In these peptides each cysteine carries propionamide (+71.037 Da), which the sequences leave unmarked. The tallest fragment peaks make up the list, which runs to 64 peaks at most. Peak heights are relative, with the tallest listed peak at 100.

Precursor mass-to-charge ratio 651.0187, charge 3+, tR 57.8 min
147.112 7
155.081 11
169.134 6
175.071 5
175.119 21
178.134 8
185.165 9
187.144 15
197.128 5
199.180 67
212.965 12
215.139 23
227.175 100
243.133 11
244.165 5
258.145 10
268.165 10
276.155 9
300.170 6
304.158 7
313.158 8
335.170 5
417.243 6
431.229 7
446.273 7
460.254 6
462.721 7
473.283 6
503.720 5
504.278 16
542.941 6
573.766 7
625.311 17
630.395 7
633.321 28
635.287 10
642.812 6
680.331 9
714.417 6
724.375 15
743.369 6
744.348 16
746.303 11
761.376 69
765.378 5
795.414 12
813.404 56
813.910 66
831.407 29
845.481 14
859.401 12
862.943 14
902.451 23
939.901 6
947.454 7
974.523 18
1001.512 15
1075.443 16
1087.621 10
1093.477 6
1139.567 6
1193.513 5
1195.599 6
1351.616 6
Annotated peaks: y1 = 147.112 | y2 = 276.155 | y5 = 635.287 | y7 = 831.407 | y8 = 902.451 | y9 = 1001.512 | y11 = 1195.599 | y15^2 = 813.404 | y16^2 = 862.943 | b2 = 227.175 | y2-H2O = 258.145 | a2 = 199.180 | internal-PGI = 268.165 | internal-PGIY = 431.229 | internal-PGIYGH = 625.311 | y15^2 iso1 = 813.910
Possible sequences:
1. ILVPGIYGHVAPVTEEEK, probability 90%
Chemical formula: C90H143N21O27
Calculated mass: 1950.0462 Da
Matched intensity: 46%
Cleavages seen: 9 of 17
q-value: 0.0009
From protein: Carnosine dipeptidase 1 (CNDP1, F1MWP9)
Position in protein: 290-307
Species: Bos taurus
Observed mass: 1950.034 Da
Likely also present: TLLENTAITIGR (2+), giving y1 = 175.119 | b2 = 215.139 | y4 = 446.273 | y6 = 630.395 | y8 = 845.481 | y9 = 974.523

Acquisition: The sample was taken from Bos taurus. Sample details: strain: German Holstein; material: kidney cortex and medulla; medium: total mixed ration, 15% crude protein. Digestion of the proteins employed trypsin. Which instrument? Q Exactive HF.